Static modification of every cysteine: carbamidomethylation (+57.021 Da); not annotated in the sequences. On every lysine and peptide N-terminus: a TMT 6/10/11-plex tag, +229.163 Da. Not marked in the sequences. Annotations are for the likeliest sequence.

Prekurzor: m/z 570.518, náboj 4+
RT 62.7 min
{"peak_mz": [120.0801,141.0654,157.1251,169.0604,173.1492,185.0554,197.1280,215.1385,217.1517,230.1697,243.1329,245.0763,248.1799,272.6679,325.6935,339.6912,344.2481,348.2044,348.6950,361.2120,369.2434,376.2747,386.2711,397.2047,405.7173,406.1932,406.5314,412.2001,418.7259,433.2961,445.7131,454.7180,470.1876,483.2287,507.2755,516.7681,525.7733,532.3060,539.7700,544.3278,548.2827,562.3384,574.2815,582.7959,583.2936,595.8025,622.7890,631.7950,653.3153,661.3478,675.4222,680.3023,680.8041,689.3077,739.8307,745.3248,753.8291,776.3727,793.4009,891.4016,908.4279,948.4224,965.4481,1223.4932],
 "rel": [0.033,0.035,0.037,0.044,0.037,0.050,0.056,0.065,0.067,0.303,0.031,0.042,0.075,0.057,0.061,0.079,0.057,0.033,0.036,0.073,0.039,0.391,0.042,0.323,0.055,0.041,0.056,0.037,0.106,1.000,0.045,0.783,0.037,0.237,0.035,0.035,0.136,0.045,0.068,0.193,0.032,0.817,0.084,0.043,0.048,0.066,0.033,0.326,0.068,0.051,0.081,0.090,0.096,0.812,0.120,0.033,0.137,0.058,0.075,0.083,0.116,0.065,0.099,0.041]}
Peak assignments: 376.27 y1+, 433.30 y2+, 217.15 y2++, 562.34 y3+, 675.42 y4+, 386.27 b1+, 339.69 b3++, 793.40 b4+, 397.20 b4++, 908.43 b5+, 454.72 b5++, 965.45 b6+, 483.23 b6++, 539.77 b7++, 544.33 y3-H2O+, 272.67 y3-H2O++, 532.31 b2-NH3+, 661.35 b3-NH3+, 776.37 b4-NH3+, 891.40 b5-NH3+, 445.71 b5-H2O++, 948.42 b6-NH3+, 574.28 b8-H3PO4++, 631.80 b9-H3PO4++, 689.31 b10-H3PO4++, 753.83 b11-H3PO4++, 215.14 int. EI-CO, 243.13 int. EI, 245.08 int. ED, 230.17 tag ion
Candidates: {"RYEDDGIS[Phospho]DDEIEGK": "secure, 99%"}
Backbone bonds with an ion: 10 of 14 | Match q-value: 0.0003 | From protein: Lysine-specific demethylase 2A (KDM2A, Q9Y2K7) | Residues: 21-35 | Taxon: Homo sapiens | Neutral mass: 2278.043 Da

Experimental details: Species: Homo sapiens. Experimental condition: strain: KKU-055; material: biliary tract cancer cells; extract: IMAC phosphopeptide enrichment. Proteins were cut into peptides with trypsin. MS used: Q Exactive.